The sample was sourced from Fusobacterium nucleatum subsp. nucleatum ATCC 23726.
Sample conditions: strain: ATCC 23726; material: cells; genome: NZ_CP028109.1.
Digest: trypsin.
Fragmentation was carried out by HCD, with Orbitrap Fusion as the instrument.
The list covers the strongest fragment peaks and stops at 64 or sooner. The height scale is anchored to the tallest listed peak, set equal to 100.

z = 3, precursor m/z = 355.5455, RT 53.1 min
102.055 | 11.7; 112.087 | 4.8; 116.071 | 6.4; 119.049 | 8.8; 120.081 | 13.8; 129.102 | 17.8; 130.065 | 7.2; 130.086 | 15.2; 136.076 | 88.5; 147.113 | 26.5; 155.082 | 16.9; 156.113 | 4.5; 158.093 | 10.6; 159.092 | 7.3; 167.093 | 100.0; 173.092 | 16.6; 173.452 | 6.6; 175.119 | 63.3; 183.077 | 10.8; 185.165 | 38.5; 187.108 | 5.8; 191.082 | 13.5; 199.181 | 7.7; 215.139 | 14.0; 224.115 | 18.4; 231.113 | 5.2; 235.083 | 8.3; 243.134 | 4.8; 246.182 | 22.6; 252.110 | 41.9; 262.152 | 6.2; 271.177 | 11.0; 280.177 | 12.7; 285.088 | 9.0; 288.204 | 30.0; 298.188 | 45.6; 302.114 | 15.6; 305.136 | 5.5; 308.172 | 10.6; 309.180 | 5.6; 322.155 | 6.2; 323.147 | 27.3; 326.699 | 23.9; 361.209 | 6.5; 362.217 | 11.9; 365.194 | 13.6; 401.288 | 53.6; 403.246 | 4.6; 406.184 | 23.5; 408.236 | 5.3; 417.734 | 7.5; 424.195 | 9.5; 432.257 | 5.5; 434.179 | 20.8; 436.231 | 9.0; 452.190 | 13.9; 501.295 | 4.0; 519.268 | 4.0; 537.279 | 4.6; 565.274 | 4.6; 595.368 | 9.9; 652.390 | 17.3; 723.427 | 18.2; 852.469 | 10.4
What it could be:
  VIEAGH[+57.0215]ILR (confidence 0.90)
Chemical formula: C47H81N15O13
Intensity explained: 40%
Bonds covered: 7 of 8
Protein match: Phosphate acetyltransferase (pta, D5RD20)
Measured neutral mass: 1063.615 Da
Order taken from the database: V1-I2
Peak labels:
102.06,imm(E)
112.09,imm(R-NH3)
158.09,y1-NH3
175.12,y1
185.17,a2
271.18,y2-NH3
288.20,y2
298.19,y4^2
323.15,internal AGH[+57.0215]
326.70,y5^2
362.22,y6^2
365.19,internal GH[+57.0215]I
401.29,y3
417.73,y7-H2O^2
436.23,internal AGH[+57.0215]I
452.19,internal EAGH[+57.0215]
595.37,y4
652.39,y5
723.43,y6
852.47,y7